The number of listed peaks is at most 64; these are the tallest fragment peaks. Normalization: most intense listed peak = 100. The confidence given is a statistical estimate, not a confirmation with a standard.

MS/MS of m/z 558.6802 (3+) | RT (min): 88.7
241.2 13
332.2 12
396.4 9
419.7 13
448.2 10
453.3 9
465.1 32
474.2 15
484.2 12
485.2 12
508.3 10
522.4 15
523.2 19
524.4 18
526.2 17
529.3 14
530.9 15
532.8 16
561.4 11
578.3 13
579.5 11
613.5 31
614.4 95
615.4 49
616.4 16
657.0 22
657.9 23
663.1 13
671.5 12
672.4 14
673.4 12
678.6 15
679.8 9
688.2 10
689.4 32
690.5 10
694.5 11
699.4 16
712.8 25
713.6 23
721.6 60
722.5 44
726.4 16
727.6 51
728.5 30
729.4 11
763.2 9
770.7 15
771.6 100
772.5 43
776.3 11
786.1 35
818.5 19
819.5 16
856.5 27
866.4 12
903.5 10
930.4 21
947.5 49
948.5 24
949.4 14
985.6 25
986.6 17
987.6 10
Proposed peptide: K(+4.03)VESLQEEIAFLK(+4.03)K(+4.03)
ID confidence: 99%
Chemical formula: C76H116[2H]12N18O23
Precursor error: +2.1 ppm
Matched intensity: 47%
Precursor neutral mass: 1673.019 Da
Residues the ladder does not order: E3-S4, A10-F11, L12-K14
What each peak is:
mz,ion
396.4,y3 +LK(+4.03)K(+4.03)
614.4,y5 +AF
727.6,y6 +I
856.5,y7 +E
985.6,y8 +E
721.6,y12²⁺
771.6,y13²⁺ +V
448.2,b4
561.4,b5 +L
689.4,b6 +Q
818.5,b7 +E
947.5,b8 +E
474.2,b8²⁺
530.9,b9²⁺ +I
672.4,b6-NH3
615.4,y5 M+1
690.5,b6 M+1
728.5,y6 M+1
948.5,b8 M+1
986.6,y8 M+1

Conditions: Organism(s): Homo sapiens. Recorded for this sample: strain: RPE-1; material: cell lysate; extract: GFP nanotrap immunoprecipitation; silac channels: GFP (light), GFP-SNX3 (medium), GFP-SNX12 (heavy). The proteins were cleaved with trypsin. The peptide ions were fragmented by CID; the mass spectrometer was LTQ Orbitrap Velos. Fragment tolerance: 0.5 m/z.